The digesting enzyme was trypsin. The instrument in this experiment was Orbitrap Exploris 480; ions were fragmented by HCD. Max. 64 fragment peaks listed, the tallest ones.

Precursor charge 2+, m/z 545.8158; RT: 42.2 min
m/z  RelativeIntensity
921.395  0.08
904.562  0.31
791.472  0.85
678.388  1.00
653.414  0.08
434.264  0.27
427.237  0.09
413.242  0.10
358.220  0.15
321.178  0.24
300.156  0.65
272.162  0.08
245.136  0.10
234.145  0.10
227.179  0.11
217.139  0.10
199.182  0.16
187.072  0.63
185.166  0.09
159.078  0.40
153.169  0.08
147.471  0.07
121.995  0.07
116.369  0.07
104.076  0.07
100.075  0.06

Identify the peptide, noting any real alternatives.
DALLMLLSSK - 99%

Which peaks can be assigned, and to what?
234.145 = y2 +SK; 321.178 = y3 +S; 434.264 = y4 +L; 678.388 = y6 +ML; 791.472 = y7 +L; 904.562 = y8 +L; 187.072 = b2 +DA; 300.156 = b3 +L; 413.242 = b4 +L; 159.078 = a2; 272.162 = a3; 358.220 = LLM internal

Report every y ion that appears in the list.
y2, y3, y4, y6, y7 and y8.

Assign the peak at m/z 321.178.
It is y3 at m/z 321.178: the last 3 residues (SSK), charge 1+.

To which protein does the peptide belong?
Flagellar protein FliL (C3Y92_19880, A0A4P6HQG8, Solidesulfovibrio carbinolicus), residues 147 to 156.

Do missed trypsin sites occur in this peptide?
Count: 0.